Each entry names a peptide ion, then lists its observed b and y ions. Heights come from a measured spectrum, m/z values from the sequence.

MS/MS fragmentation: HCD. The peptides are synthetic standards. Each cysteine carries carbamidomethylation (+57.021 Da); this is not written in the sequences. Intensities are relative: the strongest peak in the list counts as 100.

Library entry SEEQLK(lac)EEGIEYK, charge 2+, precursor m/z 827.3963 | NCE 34
147.113 49 y1
217.082 100 b2
310.176 76 y2
346.124 36 b3
439.219 35 y3
474.183 21 b4
552.303 12 y4
587.267 11 b5
609.324 47 y5
738.367 41 y6
787.383 6 b6
867.409 65 y7
1067.526 75 y8
1180.610 41 y9
1308.668 7 y10

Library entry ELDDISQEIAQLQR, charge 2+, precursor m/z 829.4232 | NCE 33
175.119 63 y1
243.134 19 b2
358.161 19 b3
473.188 20 b4
544.320 15 y4
615.357 23 y5
728.441 22 y6
857.484 13 y7
985.543 20 y8
1072.575 100 y9
1300.686 12 y11
1355.669 16 b12
1415.713 16 y12

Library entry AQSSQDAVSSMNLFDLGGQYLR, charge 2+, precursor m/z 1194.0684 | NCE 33
175.119 23 y1
200.103 21 b2
287.135 11 b3
288.203 6 y2
374.167 5 b4
451.266 9 y3
502.226 7 b5
579.325 5 y4
617.253 7 b6
636.346 15 y5
688.290 4 b7
693.368 50 y6
787.358 6 b8
806.452 76 y7
921.479 40 y8
1068.547 40 y9
1181.631 20 y10
1295.674 36 y11
1426.715 23 y12
1513.747 35 y13
1600.779 100 y14
1699.847 26 y15
1770.884 13 y16
1885.911 12 y17

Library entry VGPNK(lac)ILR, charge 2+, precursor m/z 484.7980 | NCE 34
157.097 14 b2
175.119 75 y1
254.150 4 b3
288.203 28 y2
358.227 4 y5++
368.193 2 b4
401.287 37 y3
406.753 100 y6++
435.264 37 y7++
601.403 46 y4
715.446 79 y5
812.499 47 y6
869.520 72 y7

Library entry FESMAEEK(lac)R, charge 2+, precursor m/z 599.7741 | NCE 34
175.119 11 y1
277.118 28 b2
352.682 1 y5++
364.150 14 b3
375.235 15 y2
504.278 12 y3
633.320 21 y4
704.357 49 y5
835.398 22 y6
922.430 100 y7
1051.472 14 y8